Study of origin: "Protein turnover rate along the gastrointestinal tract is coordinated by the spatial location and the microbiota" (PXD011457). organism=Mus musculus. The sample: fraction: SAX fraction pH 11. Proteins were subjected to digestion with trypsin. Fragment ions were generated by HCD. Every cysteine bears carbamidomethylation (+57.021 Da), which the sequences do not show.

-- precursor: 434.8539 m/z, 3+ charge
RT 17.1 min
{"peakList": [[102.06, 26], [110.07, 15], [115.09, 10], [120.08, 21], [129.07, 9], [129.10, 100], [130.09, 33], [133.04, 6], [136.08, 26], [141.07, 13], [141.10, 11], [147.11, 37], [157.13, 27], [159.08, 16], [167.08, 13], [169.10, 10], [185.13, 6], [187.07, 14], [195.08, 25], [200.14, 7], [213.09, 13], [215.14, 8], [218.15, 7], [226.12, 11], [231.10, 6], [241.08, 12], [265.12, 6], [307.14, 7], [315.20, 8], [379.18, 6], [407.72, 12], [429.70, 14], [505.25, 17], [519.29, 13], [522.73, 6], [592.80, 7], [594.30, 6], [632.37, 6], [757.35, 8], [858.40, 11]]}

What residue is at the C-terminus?
Lysine, written K.

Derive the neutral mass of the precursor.
Evaluating 3 × (m/z − 1.00728) gives 1301.540 Da.

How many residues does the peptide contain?
The peptide is 10 residues long.

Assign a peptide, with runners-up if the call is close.
EEGETYRMCK
Conf.: 99%
Other contenders: none found

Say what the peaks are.
147.11 [y1+ +K]; 307.14 [y2+ +C]; 757.35 [y5+ +YRM]; 379.18 [y5++]; 858.40 [y6+ +T]; 429.70 [y6++]; 522.73 [y8++ +GE]; 129.10 [y1-H2O+]; 130.09 [y1-NH3+]; 241.08 [b2-H2O+]; 102.06 [a1+]; 231.10 [a2+]; 133.04 [C(cam) immonium]; 136.08 [Y immonium]

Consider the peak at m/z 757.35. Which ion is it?
m/z 757.35 = y5+; the last 5 residues (YRMCK), charge 1+.

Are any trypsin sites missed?
Uncut after R7; total 1.

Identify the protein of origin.
von Willebrand factor A domain-containing protein 8 (Vwa8, Q8CC88), residues 1222 to 1231.